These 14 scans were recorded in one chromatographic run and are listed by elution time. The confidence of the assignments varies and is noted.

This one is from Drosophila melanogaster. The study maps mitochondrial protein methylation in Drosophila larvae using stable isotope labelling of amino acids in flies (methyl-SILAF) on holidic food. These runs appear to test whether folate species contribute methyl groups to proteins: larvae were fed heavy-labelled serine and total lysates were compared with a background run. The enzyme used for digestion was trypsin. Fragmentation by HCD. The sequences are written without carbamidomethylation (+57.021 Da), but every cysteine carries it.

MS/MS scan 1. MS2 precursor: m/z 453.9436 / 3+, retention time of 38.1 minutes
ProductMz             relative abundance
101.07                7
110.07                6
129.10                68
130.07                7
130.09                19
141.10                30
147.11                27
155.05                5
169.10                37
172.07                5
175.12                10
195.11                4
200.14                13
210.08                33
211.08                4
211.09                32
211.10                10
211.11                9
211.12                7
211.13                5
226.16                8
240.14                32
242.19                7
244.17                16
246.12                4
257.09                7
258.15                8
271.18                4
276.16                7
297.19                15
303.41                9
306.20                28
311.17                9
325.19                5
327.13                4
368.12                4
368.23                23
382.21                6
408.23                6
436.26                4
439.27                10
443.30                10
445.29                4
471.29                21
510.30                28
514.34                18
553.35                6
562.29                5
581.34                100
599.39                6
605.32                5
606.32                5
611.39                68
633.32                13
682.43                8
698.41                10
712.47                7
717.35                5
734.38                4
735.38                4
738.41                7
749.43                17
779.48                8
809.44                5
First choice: KPAAAAAPAPAAKPK
Confidence: almost certain
Theoretical neutral mass: 1358.8034 Da | Cleavages seen: 12 of 14 | Taxon: Drosophila melanogaster | Measured neutral mass: 1358.809 Da | Order not shown by the fragments: K1-P2, A12-K13
Annotated peaks:
| m/z | ion |
|---|---|
| 581.34 | b7 |
| 611.39 | y6 |
| 129.10 | y1-H2O |
| 169.10 | PA internal |
| 240.14 | PAA internal |
| 141.10 | PA-CO internal |
| 306.20 | y6++ |
| 510.30 | b6 |
| 147.11 | y1 |
| 368.23 | b4 |
| 130.09 | y1-NH3 |
| 514.34 | y5 |
| 749.43 | b9 |
| 244.17 | y2 |
| 297.19 | b3 |
| 200.14 | AK internal |
| 443.30 | y4 |
| 439.27 | b5 |
| 311.17 | PAAA internal |
| 226.16 | b2 |
| 682.43 | y7 |
| 779.48 | y8 |
| 382.21 | PAAAA internal |
| 408.23 | PAPAA internal |
| 553.35 | a7 |
| 211.13 | b5-H2O++ |
| 271.18 | AAK internal |

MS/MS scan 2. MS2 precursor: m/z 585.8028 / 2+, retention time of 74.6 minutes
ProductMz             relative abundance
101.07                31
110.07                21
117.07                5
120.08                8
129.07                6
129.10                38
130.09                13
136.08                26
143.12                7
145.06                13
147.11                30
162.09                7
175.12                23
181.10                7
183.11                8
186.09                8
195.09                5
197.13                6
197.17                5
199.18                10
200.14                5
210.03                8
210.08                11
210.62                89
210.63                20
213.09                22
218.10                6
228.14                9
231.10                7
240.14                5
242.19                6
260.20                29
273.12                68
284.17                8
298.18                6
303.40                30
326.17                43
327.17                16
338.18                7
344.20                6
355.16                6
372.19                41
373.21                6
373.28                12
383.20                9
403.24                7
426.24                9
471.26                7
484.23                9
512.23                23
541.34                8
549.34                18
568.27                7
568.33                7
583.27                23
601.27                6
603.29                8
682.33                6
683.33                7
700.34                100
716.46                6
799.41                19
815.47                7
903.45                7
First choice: SGQVVPGYGHAV
Confidence: almost certain
Theoretical neutral mass: 1169.5829 Da | Cleavages seen: 6 of 11 | Measured neutral mass: 1169.591 Da | Order not shown by the fragments: S1-G2, G7-Y8, G9-V12
Annotated peaks:
| m/z | ion |
|---|---|
| 700.34 | y7 |
| 273.12 | b3 |
| 372.19 | b4 |
| 101.07 | immonium Q |
| 136.08 | immonium Y |
| 512.23 | PGYGH internal |
| 583.27 | PGYGHA internal |
| 110.07 | immonium H |
| 799.41 | y8 |
| 145.06 | b2 |
| 383.20 | y4 |
| 603.29 | y6 |
| 471.26 | b5 |
| 344.20 | a4 |
| 355.16 | b4-NH3 |
| 117.07 | a2 |

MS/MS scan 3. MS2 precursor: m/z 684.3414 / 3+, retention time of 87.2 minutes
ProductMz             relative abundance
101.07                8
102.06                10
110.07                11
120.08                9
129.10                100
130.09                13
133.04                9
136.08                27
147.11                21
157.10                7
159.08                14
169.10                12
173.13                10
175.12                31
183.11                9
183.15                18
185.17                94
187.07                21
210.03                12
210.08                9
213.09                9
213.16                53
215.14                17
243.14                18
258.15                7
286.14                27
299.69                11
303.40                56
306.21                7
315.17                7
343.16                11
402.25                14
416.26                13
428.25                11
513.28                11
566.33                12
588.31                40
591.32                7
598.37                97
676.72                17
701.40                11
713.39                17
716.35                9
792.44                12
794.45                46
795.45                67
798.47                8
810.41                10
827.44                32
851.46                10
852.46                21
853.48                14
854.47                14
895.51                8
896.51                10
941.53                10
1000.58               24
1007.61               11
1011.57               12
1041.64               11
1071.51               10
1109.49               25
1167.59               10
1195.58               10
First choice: KEICNAYTELNDPVVQR at M+2
Confidence: highly likely
Theoretical neutral mass: 2047.9997 Da | Cleavages seen: 8 of 16 | Measured neutral mass: 2050.002 Da (M+2 peak) | Order not shown by the fragments: K1-E2, I3-A6, Y7-E9, P13-V14, V15-Q16
Annotated peaks:
| m/z | ion |
|---|---|
| 598.37 | y5 |
| 827.44 | y7 |
| 175.12 | y1 |
| 136.08 | immonium Y |
| 1109.49 | b9 |
| 713.39 | y6 |
| 402.25 | y3 |
| 343.16 | LND internal |
| 299.69 | y5++ |
| 810.41 | y7-NH3 |
| 102.06 | immonium E |
| 716.35 | b6 |
| 133.04 | immonium C(cam) |
| 101.07 | immonium Q |
| 258.15 | b2 |

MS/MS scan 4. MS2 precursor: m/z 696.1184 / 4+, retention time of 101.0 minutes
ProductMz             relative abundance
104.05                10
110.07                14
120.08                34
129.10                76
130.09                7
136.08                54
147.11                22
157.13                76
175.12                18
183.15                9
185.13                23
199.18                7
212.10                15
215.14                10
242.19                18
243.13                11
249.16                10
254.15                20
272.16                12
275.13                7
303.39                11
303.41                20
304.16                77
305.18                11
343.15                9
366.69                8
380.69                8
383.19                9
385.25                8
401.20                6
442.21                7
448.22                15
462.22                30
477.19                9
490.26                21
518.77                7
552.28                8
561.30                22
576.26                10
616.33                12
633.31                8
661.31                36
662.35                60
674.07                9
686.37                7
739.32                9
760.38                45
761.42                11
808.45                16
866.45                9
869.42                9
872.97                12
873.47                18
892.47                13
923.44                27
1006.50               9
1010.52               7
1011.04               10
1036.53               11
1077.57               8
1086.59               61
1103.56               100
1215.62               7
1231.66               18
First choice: ALSDHHVYLEGTLLKPNMVTAGQSAK at M+1
Confidence: almost certain
Theoretical neutral mass: 2779.4327 Da | Cleavages seen: 17 of 25 | Measured neutral mass: 2780.444 Da (M+1 peak) | Order not shown by the fragments: A1-L2, D4-H6, G11-L14, G22-Q23, S24-A25
Annotated peaks:
| m/z | ion |
|---|---|
| 1103.56 | y11 |
| 157.13 | a2 |
| 129.10 | y1-H2O |
| 662.35 | y7 |
| 136.08 | immonium Y |
| 760.38 | b7 |
| 661.31 | b6 |
| 462.22 | b8++ |
| 923.44 | b8 |
| 185.13 | b2 |
| 561.30 | y6 |
| 147.11 | y1 |
| 490.26 | y5 |
| 254.15 | b3-H2O |
| 1231.66 | y12 |
| 242.19 | LK internal |
| 873.47 | y17++ isotope |
| 808.45 | y16++ |
| 212.10 | PN internal |
| 110.07 | immonium H |
| 892.47 | y9 |
| 872.97 | y17++ |
| 272.16 | b3 |
| 616.33 | y12++ |
| 1036.53 | b9 |
| 243.13 | LE internal |
| 761.42 | y8 |
| 305.18 | y3 |
| 1011.04 | y19++ |
| 215.14 | TL internal |
| 104.05 | immonium M |
| 343.15 | PNM internal |
| 477.19 | SDHH internal |
| 1006.50 | y10 |
| 380.69 | b7++ |
| 633.31 | a6 |
| 552.28 | y11++ |
| 385.25 | GTLL internal |
| 442.21 | PNMV internal |
| 518.77 | b9++ |
| 130.09 | y1-NH3 |
| 275.13 | HH internal |
| 1010.52 | b18++ |
| 401.20 | LEGT internal |

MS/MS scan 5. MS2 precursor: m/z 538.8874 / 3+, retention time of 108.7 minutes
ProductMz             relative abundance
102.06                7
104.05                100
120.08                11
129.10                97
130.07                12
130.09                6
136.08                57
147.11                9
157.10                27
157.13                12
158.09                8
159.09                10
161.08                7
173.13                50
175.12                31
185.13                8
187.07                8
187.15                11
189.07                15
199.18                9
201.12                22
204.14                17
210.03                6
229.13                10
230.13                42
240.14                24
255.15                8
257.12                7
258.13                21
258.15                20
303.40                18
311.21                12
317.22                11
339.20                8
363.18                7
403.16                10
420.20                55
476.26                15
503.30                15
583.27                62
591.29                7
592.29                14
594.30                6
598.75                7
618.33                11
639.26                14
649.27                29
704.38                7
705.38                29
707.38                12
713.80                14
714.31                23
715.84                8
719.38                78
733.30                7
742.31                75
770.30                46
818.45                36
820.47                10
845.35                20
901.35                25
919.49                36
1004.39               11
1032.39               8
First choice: MGETTIDMMYGGMR, carrying a sodium ion in place of a proton (+21.982 Da) at an undetermined site
Confidence: highly likely
Measured neutral mass: 1613.640 Da
Annotated peaks:
| m/z | ion |
|---|---|
| 104.05 | immonium M |
| 742.31 | y13++ |
| 583.27 | y5 |
| 136.08 | immonium Y |
| 420.20 | y4 |
| 770.30 | b7 |
| 175.12 | y1 |
| 649.27 | y11++ |
| 901.35 | b8 |
| 714.31 | y6 |
| 845.35 | y7 |
| 189.07 | b2 |
| 713.80 | y12++ |
| 1004.39 | a9 |
| 1032.39 | b9 |
| 158.09 | y1-NH3 |
| 187.07 | GE internal |
| 102.06 | immonium E |
| 363.18 | y3 |
| 733.30 | y13-H2O++ |
| 598.75 | y10++ |
| 161.08 | a2 |

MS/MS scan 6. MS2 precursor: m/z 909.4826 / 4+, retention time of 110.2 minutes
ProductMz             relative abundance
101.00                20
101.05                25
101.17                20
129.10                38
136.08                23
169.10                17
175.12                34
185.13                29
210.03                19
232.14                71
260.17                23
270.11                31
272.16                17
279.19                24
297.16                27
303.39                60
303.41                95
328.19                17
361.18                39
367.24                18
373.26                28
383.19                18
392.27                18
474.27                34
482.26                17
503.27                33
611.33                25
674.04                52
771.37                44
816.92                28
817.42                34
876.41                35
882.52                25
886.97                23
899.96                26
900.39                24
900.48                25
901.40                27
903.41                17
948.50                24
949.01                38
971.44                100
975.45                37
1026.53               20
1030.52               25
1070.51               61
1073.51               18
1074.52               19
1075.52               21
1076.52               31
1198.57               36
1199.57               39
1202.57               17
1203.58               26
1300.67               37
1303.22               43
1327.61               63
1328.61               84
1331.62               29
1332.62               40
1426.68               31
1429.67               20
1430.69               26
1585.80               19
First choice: APAQTAVVEYPGDIVVKPGQ[+0.9840]VLTPTQVKDEPCVK
Confidence: about even
Measured neutral mass: 3633.901 Da
Annotated peaks:
| m/z | ion |
|---|---|
| 1303.22 | y24++ |
| 129.10 | y1-H2O |
| 949.01 | y17++ |
| 1300.67 | y11 |
| 503.27 | y4 |
| 900.48 | y16++ |
| 1030.52 | b10 |
| 136.08 | immonium Y |
| 169.10 | b2 |

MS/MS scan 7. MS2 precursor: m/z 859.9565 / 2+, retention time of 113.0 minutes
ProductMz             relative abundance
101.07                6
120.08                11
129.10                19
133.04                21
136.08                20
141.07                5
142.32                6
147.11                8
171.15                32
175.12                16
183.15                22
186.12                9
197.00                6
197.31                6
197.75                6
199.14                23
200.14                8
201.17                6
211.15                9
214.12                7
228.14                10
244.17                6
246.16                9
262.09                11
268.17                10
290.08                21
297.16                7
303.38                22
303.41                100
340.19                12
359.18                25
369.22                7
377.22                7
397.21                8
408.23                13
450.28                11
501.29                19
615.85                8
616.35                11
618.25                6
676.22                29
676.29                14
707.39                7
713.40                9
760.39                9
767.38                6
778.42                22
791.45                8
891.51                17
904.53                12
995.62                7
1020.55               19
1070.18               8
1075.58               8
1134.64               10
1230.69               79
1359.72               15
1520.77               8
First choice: VVCEPLELAQEFRK at M+1
Confidence: almost certain
Theoretical neutral mass: 1716.8869 Da | Cleavages seen: 9 of 13 | Taxon: Drosophila melanogaster | Measured neutral mass: 1717.898 Da (M+1 peak) | Order not shown by the fragments: P5-L6, Q10-E11, F12-R13
Annotated peaks:
| m/z | ion |
|---|---|
| 1230.69 | y10 |
| 171.15 | a2 |
| 359.18 | b3 |
| 199.14 | b2 |
| 778.42 | y6 |
| 133.04 | immonium C(cam) |
| 129.10 | y1-H2O |
| 1020.55 | y8 |
| 891.51 | y7 |
| 1359.72 | y11 |
| 340.19 | EPL internal |
| 450.28 | y3 |
| 120.08 | immonium F |
| 616.35 | y10++ isotope |
| 760.39 | y12++ |
| 147.11 | y1 |
| 615.85 | y10++ |
| 707.39 | y5 |
| 101.07 | immonium Q |

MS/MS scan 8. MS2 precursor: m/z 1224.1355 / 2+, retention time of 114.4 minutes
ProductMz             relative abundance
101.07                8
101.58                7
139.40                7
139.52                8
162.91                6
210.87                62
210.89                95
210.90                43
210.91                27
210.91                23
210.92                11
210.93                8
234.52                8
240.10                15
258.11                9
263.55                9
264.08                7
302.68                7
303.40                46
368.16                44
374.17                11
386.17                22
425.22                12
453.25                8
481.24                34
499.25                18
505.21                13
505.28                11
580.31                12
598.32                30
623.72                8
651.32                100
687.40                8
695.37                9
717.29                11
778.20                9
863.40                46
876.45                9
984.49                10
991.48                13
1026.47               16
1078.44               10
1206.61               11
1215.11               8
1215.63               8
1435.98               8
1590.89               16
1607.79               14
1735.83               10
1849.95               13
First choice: EQQIVIQSSGGLSKDEIENMIK at M+1
Confidence: highly likely
Theoretical neutral mass: 2445.2421 Da | Cleavages seen: 9 of 21 | Taxon: Drosophila melanogaster | Measured neutral mass: 2446.256 Da (M+1 peak) | Order not shown by the fragments: E1-Q2, I6-Q7, S8-L12, S13-K14, E16-E18, N19-K22
Annotated peaks:
| m/z | ion |
|---|---|
| 368.16 | b3-H2O |
| 481.24 | b4-H2O |
| 598.32 | b5 |
| 386.17 | b3 |
| 499.25 | b4 |
| 240.10 | b2-H2O |
| 1607.79 | y15 |
| 991.48 | y8 |
| 580.31 | b5-H2O |
| 1206.61 | y10 |
| 505.28 | y4 |
| 258.11 | b2 |
| 876.45 | y7 |
| 1215.11 | precursor-NH3++ |
| 101.07 | immonium Q |

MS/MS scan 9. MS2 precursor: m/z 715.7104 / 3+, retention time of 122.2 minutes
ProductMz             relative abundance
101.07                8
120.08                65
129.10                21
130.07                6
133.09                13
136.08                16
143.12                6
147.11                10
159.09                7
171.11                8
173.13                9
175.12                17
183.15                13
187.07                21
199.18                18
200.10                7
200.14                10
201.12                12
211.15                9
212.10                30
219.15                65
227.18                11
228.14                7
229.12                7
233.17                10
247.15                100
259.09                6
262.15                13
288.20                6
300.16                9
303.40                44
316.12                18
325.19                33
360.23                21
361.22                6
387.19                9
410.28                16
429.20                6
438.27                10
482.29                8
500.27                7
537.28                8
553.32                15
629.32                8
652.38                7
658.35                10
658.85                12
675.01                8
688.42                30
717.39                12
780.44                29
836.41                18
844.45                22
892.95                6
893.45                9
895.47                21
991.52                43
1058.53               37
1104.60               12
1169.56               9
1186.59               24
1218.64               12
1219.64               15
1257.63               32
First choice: VFILGEEVAQYDGAYKVSR at M+1
Confidence: almost certain
Theoretical neutral mass: 2143.0950 Da | Cleavages seen: 12 of 18 | Taxon: Drosophila melanogaster | Measured neutral mass: 2144.109 Da (M+1 peak) | Order not shown by the fragments: V1-F2, G5-V8, G13-A14, Y15-K16
Annotated peaks:
| m/z | ion |
|---|---|
| 247.15 | b2 |
| 120.08 | immonium F |
| 219.15 | a2 |
| 1058.53 | y9 |
| 1257.63 | y11 |
| 780.44 | y7 |
| 1186.59 | y10 |
| 360.23 | b3 |
| 895.47 | y8 |
| 187.07 | GE internal |
| 316.12 | GEE internal |
| 836.41 | y15++ |
| 199.18 | IL-CO internal |
| 175.12 | y1 |
| 136.08 | immonium Y |
| 262.15 | y2 |
| 201.12 | EV-CO internal |
| 227.18 | IL internal |
| 1169.56 | y10-NH3 |
| 300.16 | LGE internal |
| 893.45 | y16++ isotope |
| 629.32 | y11++ |
| 171.11 | LG internal |
| 101.07 | immonium Q |
| 229.12 | EV internal |
| 652.38 | y5 |
| 200.10 | AQ internal |
| 143.12 | LG-CO internal |
| 892.95 | y16++ |
| 361.22 | y3 |
| 259.09 | EE internal |
| 429.20 | LGEE internal |

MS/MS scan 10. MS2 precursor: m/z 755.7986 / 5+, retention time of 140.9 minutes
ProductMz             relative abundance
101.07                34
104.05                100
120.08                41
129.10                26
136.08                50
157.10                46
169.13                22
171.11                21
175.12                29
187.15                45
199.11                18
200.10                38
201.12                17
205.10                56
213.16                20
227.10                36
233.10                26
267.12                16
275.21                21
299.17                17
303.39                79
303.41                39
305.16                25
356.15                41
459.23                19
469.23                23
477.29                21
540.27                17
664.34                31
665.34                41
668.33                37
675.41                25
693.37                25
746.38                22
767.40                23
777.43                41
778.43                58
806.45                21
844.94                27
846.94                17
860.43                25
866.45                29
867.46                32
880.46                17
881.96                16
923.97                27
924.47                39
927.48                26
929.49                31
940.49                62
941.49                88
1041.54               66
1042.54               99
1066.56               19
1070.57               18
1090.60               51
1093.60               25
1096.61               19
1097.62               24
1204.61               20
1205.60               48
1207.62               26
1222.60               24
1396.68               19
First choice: TMSRPVSTP[+15.9949]EEIAQVATISANGDQAIGNLISEAMKK at M+1
Confidence: about even
Other possibilities: TM[+15.9949]SRPVSTPEEIAQVATISANGDQAIGNLISEAMKK at M+1, less likely
Same sequence; the site is what is uncertain.
Taxon: Drosophila melanogaster | Measured neutral mass: 3773.957 Da (M+1 peak)
Annotated peaks under the best match:
| m/z | ion |
|---|---|
| 104.05 | immonium M |
| 205.10 | a2 |
| 1090.60 | y10 |
| 924.47 | y18++ isotope |
| 101.07 | immonium Q |
| 923.97 | y18++ |
| 844.94 | y16++ |
| 233.10 | b2 |
| 129.10 | y1-H2O |
| 693.37 | y6 |
| 860.43 | b8 |
| 275.21 | y2 |
| 477.29 | y4 |
| 806.45 | y7 |
| 1066.56 | y21++ |
| 299.17 | AQV internal |
| 880.46 | y17++ |

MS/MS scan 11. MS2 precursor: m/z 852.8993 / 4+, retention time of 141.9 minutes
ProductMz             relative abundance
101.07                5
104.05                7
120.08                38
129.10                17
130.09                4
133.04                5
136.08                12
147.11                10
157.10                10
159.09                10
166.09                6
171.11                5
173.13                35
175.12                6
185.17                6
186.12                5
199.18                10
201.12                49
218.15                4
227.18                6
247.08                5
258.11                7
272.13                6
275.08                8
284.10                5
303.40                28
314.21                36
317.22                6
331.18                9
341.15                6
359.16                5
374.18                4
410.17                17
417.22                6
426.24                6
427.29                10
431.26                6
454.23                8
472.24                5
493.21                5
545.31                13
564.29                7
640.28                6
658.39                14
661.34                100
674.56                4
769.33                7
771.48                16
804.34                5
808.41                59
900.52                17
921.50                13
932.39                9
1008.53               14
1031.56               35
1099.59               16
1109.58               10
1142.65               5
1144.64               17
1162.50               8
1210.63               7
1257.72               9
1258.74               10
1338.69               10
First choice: GVDSISCTGMATICNMGAEIGATTSLFPFNQR at M+2
Confidence: highly likely
Theoretical neutral mass: 3405.5462 Da | Cleavages seen: 14 of 31 | Taxon: Drosophila melanogaster | Measured neutral mass: 3407.568 Da (M+2 peak) | Order not shown by the fragments: G1-V2, S6-I20, G21-A22, N30-Q31
Annotated peaks:
| m/z | ion |
|---|---|
| 661.34 | y5 |
| 808.41 | y6 |
| 201.12 | SI internal |
| 120.08 | immonium F |
| 173.13 | SI-CO internal |
| 129.10 | a2 |
| 1008.53 | y8 |
| 921.50 | y7 |
| 1109.58 | y9 |
| 1338.69 | y12 |
| 157.10 | b2 |
| 331.18 | y5++ |
| 1162.50 | b12-H2O |
| 275.08 | CN internal |
| 454.23 | b5-H2O |
| 564.29 | y4 |
| 258.11 | GAE internal |
| 104.05 | immonium M |
| 1210.63 | y10 |
| 341.15 | b4-H2O |
| 272.13 | b3 |
| 175.12 | y1 |
| 417.22 | y3 |
| 101.07 | immonium Q |
| 359.16 | b4 |
| 133.04 | immonium C(cam) |
| 171.11 | IG internal |
| 472.24 | b5 |

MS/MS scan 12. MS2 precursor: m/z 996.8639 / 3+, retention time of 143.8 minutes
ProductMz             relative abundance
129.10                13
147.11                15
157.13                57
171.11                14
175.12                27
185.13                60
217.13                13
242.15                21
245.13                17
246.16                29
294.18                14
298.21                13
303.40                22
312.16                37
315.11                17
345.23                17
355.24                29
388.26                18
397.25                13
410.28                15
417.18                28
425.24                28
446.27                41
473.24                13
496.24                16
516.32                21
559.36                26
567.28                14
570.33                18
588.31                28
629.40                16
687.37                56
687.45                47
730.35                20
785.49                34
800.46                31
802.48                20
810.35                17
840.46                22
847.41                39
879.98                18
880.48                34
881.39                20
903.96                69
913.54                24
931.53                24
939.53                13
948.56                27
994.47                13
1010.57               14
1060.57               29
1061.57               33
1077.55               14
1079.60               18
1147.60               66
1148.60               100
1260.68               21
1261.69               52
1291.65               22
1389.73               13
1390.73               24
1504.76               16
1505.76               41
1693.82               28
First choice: AAIDKGANVVAVNDPFIDVNYMVYLFK at M+2
Confidence: highly likely
Other possibilities: AAIDKGANVVAVN[+0.9840]DPFIDVNYMVYLFK at M+1, less likely
Deamidation and a 13C precursor both add about 1 Da.
Theoretical neutral mass: 2985.5310 Da | Cleavages seen: 8 of 26 | Taxon: Drosophila melanogaster | Measured neutral mass: 2987.570 Da (M+2 peak) | Order not shown by the fragments: A1-V9, V12-I17, D18-V19, N20-V23, Y24-L25
Annotated peaks under the best match:
| m/z | ion |
|---|---|
| 1291.65 | y10 |
| 840.46 | b9 |
| 570.33 | y4 |
| 147.11 | y1 |
| 1010.57 | b11 |
| 294.18 | y2 |
| 1077.55 | y8 |
| 129.10 | y1-H2O |
| 939.53 | b10 |

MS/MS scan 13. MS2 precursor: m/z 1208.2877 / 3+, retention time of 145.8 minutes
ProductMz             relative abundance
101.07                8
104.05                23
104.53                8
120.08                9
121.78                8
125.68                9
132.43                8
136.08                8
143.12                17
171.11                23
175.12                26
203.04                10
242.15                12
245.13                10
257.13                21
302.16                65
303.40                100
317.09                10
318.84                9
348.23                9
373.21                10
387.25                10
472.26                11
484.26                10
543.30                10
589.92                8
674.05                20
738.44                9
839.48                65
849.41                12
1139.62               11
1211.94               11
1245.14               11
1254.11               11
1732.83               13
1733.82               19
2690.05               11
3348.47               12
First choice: AVMLGAQSLMLGYADVVVAGGMESMSNVPYYLKR at M+2
Confidence: about even
Other possibilities: AVMLGAQSLMLGYADVVVAGGMESMSN[+0.9840]VPYYLKR at M+1, less likely
Deamidation and a 13C precursor both add about 1 Da.
Measured neutral mass: 3621.841 Da (M+2 peak)
Annotated peaks under the best match:
| m/z | ion |
|---|---|
| 302.16 | b3 |
| 839.48 | y6 |
| 175.12 | y1 |
| 171.11 | b2 |
| 104.05 | immonium M |
| 143.12 | a2 |
| 242.15 | LGA internal |
| 1139.62 | y9 |
| 472.26 | b5 |
| 543.30 | b6 |
| 136.08 | immonium Y |
| 101.07 | immonium Q |

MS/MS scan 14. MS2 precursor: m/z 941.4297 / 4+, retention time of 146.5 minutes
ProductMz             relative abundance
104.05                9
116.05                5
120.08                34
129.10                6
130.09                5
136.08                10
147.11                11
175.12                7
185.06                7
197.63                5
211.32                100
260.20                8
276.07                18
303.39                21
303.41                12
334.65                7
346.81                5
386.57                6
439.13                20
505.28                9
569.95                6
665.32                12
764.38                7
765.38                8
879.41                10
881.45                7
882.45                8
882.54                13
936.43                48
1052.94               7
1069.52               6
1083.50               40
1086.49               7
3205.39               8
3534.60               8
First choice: CDYPAACNAMETLLIHEDLMSGAIFGDVCNMLK at M+3
Confidence: highly likely
Theoretical neutral mass: 3758.6581 Da | Cleavages seen: 10 of 32 | Taxon: Drosophila melanogaster | Measured neutral mass: 3761.690 Da (M+3 peak) | Order not shown by the fragments: C1-D2, P4-I24, N30-M31
Annotated peaks:
| m/z | ion |
|---|---|
| 936.43 | y8 |
| 1083.50 | y9 |
| 120.08 | immonium F |
| 439.13 | b3 |
| 276.07 | b2 |
| 665.32 | y5 |
| 147.11 | y1 |
| 136.08 | immonium Y |
| 879.41 | y7 |
| 104.05 | immonium M |
| 505.28 | y4 |
| 765.38 | y6 isotope |
| 260.20 | y2 |
| 764.38 | y6 |
| 129.10 | y1-H2O |
| 130.09 | y1-NH3 |